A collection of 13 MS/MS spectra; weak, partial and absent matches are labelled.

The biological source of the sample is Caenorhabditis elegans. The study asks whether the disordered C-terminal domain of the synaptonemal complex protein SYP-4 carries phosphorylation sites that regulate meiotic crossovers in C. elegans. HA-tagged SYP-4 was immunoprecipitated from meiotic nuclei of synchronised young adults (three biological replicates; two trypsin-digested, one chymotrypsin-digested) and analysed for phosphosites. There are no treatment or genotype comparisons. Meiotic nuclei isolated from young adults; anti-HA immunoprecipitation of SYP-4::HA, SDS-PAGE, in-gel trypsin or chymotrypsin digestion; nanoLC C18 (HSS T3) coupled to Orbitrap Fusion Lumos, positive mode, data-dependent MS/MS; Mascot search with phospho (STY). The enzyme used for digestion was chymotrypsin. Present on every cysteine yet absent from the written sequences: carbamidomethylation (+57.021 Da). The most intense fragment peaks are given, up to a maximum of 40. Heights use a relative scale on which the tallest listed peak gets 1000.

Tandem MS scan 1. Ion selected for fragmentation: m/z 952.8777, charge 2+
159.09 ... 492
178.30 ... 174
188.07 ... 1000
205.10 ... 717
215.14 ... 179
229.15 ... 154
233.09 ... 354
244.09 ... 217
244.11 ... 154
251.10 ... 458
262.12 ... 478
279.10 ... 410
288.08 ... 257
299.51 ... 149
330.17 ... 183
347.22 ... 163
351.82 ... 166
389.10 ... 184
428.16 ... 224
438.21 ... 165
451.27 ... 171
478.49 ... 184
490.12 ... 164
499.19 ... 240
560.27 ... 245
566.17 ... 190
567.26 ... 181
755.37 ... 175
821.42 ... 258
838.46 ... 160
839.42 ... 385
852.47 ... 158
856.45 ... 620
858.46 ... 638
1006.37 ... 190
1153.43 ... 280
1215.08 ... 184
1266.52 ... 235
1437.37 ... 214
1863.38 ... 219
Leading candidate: unidentified

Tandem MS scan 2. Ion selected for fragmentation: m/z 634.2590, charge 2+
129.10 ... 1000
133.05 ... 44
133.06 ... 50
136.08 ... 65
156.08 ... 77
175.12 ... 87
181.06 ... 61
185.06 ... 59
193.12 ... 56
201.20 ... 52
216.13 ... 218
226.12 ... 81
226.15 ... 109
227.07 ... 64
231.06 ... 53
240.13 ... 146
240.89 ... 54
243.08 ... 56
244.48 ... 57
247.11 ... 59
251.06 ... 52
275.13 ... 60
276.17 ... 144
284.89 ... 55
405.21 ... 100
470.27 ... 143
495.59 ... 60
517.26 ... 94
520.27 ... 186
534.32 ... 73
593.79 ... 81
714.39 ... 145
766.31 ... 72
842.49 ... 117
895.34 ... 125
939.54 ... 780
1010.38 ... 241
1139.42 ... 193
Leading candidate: KEDEMDDETR
ID confidence: good
Formula: C48H78N14O24S
Calculated monoisotopic mass: 1266.5034 Da
Residues whose order the peaks leave open: M5-D7
Fragment annotation: [(175.12, "y1"), (240.13, "b2-H2O"), (276.17, "y2"), (405.21, "y3"), (766.31, "y6"), (895.34, "y7"), (1010.38, "y8"), (1139.42, "y9")]

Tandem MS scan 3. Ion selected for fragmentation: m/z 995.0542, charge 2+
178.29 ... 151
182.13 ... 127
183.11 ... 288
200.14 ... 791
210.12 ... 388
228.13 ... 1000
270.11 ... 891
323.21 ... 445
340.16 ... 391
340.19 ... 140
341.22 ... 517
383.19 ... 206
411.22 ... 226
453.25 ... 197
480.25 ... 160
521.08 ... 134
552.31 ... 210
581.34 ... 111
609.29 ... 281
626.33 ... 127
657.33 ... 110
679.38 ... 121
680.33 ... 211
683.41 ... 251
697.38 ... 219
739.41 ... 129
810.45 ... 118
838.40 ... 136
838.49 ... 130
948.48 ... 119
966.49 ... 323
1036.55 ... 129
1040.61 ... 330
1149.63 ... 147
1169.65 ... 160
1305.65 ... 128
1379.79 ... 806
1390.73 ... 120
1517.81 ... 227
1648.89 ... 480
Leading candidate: QVLPGDPLEAGTKPNQIVL
ID confidence: good
Formula: C89H149N23O28
Calculated monoisotopic mass: 1988.0942 Da
Residues whose order the peaks leave open: Q1-V2, P4-D6, P7-L8, A10-K13, P14-N15, Q16-L19
Fragment annotation: [(200.14, "a2"), (210.12, "b2-H2O"), (228.13, "b2"), (270.11, "internal PGD"), (323.21, "b3-H2O"), (340.16, "internal PNQ"), (340.19, "internal PLE"), (341.22, "b3"), (383.19, "internal LPGD"), (411.22, "internal PLEA"), (453.25, "internal PNQI"), (480.25, "internal PGDPL"), (552.31, "internal PNQIV"), (609.29, "internal PGDPLE"), (683.41, "y6"), (1040.61, "y10"), (1169.65, "y11"), (1379.79, "y13"), (1517.81, "b15"), (1648.89, "y16")]

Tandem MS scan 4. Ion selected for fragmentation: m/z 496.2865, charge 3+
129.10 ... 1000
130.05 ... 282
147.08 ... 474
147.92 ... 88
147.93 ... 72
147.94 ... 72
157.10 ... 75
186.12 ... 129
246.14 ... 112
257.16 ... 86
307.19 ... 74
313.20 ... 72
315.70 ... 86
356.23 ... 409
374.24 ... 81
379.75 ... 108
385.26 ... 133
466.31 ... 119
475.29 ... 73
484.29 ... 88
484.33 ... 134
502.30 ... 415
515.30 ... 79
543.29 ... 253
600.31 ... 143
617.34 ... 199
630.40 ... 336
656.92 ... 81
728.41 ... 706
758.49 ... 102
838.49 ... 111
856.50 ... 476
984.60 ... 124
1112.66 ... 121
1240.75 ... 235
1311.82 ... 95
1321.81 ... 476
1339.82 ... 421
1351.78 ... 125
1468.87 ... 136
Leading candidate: no confident match

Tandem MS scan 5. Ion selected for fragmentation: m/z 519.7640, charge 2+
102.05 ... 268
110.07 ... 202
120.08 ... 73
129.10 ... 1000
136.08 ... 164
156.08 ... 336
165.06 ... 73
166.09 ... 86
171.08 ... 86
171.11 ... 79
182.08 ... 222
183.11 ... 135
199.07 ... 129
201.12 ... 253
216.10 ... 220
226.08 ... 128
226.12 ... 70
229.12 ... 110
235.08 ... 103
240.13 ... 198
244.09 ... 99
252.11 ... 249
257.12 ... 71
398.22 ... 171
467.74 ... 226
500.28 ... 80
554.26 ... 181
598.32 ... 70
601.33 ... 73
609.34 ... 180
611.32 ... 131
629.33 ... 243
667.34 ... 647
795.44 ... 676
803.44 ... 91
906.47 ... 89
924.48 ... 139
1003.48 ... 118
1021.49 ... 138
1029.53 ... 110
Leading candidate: NEKLRDTY
ID confidence: good
Formula: C44H71N13O16
Calculated monoisotopic mass: 1037.5142 Da
Residues whose order the peaks leave open: R5-T7
Fragment annotation: [(102.05, "E immonium"), (136.08, "Y immonium"), (182.08, "y1"), (216.10, "a2"), (226.08, "b2-H2O"), (244.09, "b2"), (398.22, "y6++"), (554.26, "y4"), (667.34, "y5"), (795.44, "y6"), (906.47, "y7-H2O"), (924.48, "y7")]

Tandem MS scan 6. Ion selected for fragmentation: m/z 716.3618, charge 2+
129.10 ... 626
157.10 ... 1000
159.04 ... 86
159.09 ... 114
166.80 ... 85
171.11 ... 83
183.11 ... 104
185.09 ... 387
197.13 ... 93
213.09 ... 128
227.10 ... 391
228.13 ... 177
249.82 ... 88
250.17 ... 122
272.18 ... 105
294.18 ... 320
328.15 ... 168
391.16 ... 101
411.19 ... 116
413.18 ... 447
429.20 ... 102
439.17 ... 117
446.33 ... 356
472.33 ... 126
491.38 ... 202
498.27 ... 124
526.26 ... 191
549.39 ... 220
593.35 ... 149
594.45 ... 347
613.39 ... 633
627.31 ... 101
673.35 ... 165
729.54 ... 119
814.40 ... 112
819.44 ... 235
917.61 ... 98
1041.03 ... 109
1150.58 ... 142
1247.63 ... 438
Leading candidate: SPPETTPEWIKF
ID confidence: firm
Formula: C68H98N14O20
Calculated monoisotopic mass: 1430.7082 Da
Residues whose order the peaks leave open: S1-P2, P7-E8, W9-I10, K11-F12
Fragment annotation: [(157.10, "a2"), (159.09, "W immonium"), (185.09, "b2"), (294.18, "y2"), (328.15, "internal PET"), (411.19, "b4"), (413.18, "internal PEW"), (429.20, "internal PETT"), (593.35, "y4"), (819.44, "y6"), (1150.58, "y9"), (1247.63, "y10")]

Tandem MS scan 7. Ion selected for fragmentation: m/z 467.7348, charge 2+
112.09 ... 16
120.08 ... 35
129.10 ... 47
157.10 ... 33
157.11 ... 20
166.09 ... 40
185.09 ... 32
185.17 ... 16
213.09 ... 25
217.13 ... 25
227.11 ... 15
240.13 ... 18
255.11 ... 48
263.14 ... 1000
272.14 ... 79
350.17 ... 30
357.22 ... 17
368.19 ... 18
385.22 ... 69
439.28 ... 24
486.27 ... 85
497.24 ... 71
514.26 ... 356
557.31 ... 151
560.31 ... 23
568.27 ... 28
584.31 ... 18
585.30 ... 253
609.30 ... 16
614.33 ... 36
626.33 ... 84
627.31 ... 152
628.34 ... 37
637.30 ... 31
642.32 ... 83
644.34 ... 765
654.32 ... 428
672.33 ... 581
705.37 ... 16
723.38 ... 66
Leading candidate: RDLEASPF
ID confidence: firm
Formula: C41H63N11O14
Calculated monoisotopic mass: 933.4556 Da
Residues whose order the peaks leave open: R1-D2
Fragment annotation: [(112.09, "R-NH3 immonium"), (120.08, "F immonium"), (157.10, "internal SP-CO"), (166.09, "y1"), (185.09, "internal SP"), (255.11, "b2-NH3"), (263.14, "y2"), (272.14, "b2"), (350.17, "y3"), (357.22, "a3"), (368.19, "b3-NH3"), (385.22, "b3"), (486.27, "a4"), (497.24, "b4-NH3"), (514.26, "b4"), (557.31, "a5"), (568.27, "b5-NH3"), (585.30, "b5"), (644.34, "a6"), (654.32, "b6-H2O"), (672.33, "b6")]

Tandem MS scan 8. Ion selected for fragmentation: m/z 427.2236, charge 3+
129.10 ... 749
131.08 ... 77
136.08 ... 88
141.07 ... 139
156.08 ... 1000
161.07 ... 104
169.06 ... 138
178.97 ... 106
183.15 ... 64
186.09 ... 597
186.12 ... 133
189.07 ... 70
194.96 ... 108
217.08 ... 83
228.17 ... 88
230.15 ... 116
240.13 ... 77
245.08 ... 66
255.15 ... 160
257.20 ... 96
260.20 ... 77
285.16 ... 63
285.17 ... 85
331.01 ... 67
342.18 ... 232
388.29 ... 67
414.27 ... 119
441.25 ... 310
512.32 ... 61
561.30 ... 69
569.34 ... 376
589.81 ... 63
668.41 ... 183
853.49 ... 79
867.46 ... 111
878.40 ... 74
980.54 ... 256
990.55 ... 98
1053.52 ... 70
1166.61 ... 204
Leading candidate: TGMDEETKKKL
ID confidence: good
Formula: C53H94N14O20S
Calculated monoisotopic mass: 1278.6490 Da
Residues whose order the peaks leave open: D4-K8, K10-L11
Fragment annotation: [(131.08, "a2"), (141.07, "b2-H2O"), (260.20, "y2"), (388.29, "y3"), (561.30, "y9++"), (589.81, "y10++"), (990.55, "y8")]

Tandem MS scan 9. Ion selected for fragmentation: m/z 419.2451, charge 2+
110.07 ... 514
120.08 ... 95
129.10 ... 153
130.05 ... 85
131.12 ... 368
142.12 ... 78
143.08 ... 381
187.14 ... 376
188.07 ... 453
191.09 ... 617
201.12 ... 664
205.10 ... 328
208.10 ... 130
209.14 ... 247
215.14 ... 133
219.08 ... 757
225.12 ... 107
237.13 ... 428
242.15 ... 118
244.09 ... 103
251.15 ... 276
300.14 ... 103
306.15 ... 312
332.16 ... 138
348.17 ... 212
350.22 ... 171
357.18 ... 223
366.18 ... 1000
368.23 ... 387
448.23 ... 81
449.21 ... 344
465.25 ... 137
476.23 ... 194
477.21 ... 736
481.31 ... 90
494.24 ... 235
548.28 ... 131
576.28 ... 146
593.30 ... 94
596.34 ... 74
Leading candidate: no peptide assigned

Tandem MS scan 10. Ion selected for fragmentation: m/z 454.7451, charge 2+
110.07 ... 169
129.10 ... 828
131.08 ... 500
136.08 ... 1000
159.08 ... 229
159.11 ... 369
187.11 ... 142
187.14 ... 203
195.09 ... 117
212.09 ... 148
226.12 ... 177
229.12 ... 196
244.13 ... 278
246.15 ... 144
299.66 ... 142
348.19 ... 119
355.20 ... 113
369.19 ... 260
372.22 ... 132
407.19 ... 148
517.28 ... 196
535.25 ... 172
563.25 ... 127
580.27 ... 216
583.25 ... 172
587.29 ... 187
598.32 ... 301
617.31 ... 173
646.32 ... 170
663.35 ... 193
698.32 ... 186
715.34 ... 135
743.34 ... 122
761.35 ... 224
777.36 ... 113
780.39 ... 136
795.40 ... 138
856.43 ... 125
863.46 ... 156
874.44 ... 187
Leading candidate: KDKYQNL
ID confidence: fair
Fragment annotation: [(136.08, "Y immonium"), (226.12, "b2-H2O"), (229.12, "y2-NH3"), (244.13, "b2"), (246.15, "y2"), (355.20, "b3-NH3"), (372.22, "b3"), (407.19, "internal DKY"), (517.28, "b4-H2O"), (535.25, "internal DKYQ"), (646.32, "b5-NH3"), (663.35, "b5"), (780.39, "y6")]

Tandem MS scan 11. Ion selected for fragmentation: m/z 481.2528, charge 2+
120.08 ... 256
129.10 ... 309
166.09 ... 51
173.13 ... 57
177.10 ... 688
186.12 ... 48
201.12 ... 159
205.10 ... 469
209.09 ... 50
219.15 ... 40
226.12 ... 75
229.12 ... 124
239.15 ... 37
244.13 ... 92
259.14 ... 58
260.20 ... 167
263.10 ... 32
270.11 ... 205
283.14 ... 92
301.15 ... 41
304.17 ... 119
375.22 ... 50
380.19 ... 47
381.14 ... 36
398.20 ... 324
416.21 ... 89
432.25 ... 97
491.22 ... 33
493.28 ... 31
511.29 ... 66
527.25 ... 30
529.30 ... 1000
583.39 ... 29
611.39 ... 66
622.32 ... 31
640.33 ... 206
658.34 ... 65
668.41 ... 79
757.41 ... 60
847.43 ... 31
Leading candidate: GFVEPGDKL
ID confidence: firm
Formula: C44H68N10O14
Calculated monoisotopic mass: 960.4916 Da
Residues whose order the peaks leave open: G1-F2, K8-L9
Fragment annotation: [(120.08, "F immonium"), (177.10, "a2"), (201.12, "internal VE-CO"), (205.10, "b2"), (229.12, "internal VE"), (244.13, "internal DK"), (260.20, "y2"), (270.11, "internal PGD"), (301.15, "internal GDK"), (304.17, "b3"), (375.22, "y3"), (398.20, "internal PGDK"), (432.25, "y4"), (511.29, "y5-H2O"), (529.30, "y5"), (640.33, "y6-H2O"), (658.34, "y6"), (757.41, "y7")]

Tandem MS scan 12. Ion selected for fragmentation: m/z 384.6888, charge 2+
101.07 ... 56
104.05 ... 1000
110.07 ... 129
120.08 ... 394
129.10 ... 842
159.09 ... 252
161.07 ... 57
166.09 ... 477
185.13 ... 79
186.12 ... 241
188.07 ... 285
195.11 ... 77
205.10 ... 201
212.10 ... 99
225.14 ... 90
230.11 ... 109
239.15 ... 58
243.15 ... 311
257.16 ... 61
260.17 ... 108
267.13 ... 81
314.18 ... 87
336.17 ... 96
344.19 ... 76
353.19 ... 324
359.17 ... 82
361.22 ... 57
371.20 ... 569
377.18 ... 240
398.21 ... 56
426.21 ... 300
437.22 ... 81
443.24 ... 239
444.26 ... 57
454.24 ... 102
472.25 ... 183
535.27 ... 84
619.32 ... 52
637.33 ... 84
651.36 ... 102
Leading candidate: MGGKQTF
ID confidence: fair
Fragment annotation: [(101.07, "Q immonium"), (104.05, "M immonium"), (120.08, "F immonium"), (161.07, "a2"), (166.09, "y1"), (243.15, "internal GGK"), (267.13, "y2"), (314.18, "internal GKQ"), (371.20, "internal GGKQ"), (377.18, "y3-H2O"), (619.32, "y6-H2O"), (637.33, "y6")]

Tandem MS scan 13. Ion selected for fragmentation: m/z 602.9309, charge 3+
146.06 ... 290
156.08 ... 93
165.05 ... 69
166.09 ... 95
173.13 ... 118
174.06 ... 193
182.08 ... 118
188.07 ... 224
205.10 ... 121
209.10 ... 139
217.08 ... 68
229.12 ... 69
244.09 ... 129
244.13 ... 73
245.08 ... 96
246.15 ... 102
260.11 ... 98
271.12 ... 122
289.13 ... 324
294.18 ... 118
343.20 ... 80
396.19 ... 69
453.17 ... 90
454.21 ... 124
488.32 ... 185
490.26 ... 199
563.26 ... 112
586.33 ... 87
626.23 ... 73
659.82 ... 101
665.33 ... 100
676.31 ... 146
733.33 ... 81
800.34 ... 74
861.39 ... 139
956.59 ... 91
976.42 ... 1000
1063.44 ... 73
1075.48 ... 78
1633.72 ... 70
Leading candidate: [+42.0106]-MEDAHAKDANEVCKF
ID confidence: good
Formula: C75H115N21O27S2
Calculated monoisotopic mass: 1805.7713 Da
Residues whose order the peaks leave open: E2-A4, A6-V12
Fragment annotation: [(146.06, "a1"), (166.09, "y1"), (174.06, "b1"), (294.18, "y2"), (454.21, "y3"), (626.23, "b5"), (659.82, "y11++"), (1633.72, "y14")]